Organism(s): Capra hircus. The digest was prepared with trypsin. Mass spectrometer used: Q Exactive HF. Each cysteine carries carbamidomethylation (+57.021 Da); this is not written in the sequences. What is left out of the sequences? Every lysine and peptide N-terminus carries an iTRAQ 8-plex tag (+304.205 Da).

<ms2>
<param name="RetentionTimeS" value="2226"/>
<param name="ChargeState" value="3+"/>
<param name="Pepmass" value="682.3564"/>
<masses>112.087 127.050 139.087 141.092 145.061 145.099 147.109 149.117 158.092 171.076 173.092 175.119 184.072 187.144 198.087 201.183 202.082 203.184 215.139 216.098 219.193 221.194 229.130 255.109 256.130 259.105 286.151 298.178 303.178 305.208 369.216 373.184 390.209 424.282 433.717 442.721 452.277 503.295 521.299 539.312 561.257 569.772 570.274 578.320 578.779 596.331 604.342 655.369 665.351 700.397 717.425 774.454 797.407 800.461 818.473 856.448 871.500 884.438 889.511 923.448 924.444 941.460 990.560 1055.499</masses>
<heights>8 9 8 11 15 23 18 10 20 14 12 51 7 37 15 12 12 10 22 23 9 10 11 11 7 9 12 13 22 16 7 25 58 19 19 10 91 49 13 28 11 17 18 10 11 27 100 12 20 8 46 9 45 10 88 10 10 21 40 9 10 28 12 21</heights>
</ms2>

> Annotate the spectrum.
175.119: y1 +R; 303.178: y3 +GA; 390.209: y4 +S; 503.295: y5 +I; 604.342: y6 +T; 717.425: y7 +L; 818.473: y8 +T; 889.511: y9 +A; 990.560: y10 +T; 452.277: b1 +F; 539.312: b2 +S; 596.331: b3 +G; 797.407: b5 +SN; 884.438: b6 +S; 941.460: b7 +G; 1055.499: b8 +N; 158.092: y1-NH3; 229.130: y2-NH3; 286.151: y3-NH3; 373.184: y4-NH3; 700.397: y7-NH3; 800.461: y8-H2O; 871.500: y9-H2O; 521.299: b2-H2O; 578.320: b3-H2O; 665.351: b4-H2O; 923.448: b7-H2O; 924.444: b7-NH3; 424.282: a1; 856.448: a6; 127.050: internal-SG-H2O; 145.061: internal-SG; 173.092: internal-TA; 184.072: internal-SN-H2O; 187.144: internal-TL-CO; 198.087: internal-NT-H2O; 202.082: internal-SN; 215.139: internal-TL; 216.098: internal-NT; 259.105: internal-GSN; 112.087: R-NH3 immonium

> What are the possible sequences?
* FSGSNSGNTATLTISGAR 99%

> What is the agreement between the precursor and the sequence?
The calculated value is m/z 682.3570, and the resulting error is -0.9 ppm.

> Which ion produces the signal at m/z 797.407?
m/z 797.407 represents b5, namely the first 5 residues (FSGSN), charge 1+.

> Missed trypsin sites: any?
None present.